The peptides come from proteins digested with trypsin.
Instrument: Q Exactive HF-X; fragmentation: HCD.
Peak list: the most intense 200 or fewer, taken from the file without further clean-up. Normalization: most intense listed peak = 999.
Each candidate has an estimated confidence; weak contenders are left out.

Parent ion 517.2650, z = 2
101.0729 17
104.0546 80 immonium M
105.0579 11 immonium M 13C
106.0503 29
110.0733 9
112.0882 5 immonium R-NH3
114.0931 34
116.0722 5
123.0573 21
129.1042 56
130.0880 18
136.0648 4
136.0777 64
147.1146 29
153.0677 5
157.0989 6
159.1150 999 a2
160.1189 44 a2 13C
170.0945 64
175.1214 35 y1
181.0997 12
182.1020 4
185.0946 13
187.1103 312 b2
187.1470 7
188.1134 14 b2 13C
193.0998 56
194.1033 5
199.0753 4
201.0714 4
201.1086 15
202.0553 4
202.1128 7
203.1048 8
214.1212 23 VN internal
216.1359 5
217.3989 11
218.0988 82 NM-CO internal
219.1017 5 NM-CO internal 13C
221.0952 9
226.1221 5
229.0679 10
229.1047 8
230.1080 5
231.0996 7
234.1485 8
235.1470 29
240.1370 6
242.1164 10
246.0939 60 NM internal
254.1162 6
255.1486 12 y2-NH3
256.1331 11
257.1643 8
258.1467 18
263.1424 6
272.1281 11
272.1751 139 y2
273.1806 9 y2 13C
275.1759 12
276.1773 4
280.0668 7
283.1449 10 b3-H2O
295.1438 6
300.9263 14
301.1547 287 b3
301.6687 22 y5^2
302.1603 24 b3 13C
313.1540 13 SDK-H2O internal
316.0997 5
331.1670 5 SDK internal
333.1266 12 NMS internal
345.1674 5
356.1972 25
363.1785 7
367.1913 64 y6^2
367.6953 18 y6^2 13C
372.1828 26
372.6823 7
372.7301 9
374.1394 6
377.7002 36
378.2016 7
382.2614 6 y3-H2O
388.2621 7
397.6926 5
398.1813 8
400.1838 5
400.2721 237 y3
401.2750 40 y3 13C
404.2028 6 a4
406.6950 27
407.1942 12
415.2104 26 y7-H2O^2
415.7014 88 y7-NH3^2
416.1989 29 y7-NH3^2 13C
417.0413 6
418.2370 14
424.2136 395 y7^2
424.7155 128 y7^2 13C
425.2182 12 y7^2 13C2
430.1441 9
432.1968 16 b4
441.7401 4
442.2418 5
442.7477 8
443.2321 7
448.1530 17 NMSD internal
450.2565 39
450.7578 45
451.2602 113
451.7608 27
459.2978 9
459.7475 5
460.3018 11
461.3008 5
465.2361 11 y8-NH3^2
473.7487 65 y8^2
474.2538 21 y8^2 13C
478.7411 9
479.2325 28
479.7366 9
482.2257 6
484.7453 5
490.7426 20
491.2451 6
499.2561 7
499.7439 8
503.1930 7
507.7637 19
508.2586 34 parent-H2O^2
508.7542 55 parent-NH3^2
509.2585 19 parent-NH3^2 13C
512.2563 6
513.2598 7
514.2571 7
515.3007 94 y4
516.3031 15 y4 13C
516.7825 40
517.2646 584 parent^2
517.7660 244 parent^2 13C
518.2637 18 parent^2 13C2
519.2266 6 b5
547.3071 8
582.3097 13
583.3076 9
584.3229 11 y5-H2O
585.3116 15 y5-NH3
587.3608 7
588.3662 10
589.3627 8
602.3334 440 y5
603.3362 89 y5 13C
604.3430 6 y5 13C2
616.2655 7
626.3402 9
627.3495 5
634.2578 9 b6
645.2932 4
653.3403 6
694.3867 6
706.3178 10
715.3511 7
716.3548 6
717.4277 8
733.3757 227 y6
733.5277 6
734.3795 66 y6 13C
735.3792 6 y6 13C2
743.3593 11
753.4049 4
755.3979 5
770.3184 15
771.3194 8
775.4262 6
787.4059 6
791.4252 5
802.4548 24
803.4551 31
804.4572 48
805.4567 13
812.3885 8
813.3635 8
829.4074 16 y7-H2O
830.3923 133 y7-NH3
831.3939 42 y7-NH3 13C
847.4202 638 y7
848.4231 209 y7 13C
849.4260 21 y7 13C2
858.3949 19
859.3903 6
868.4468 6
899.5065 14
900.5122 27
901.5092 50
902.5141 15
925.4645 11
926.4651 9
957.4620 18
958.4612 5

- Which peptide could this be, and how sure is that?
  - SVNMSDKPR, probability 99%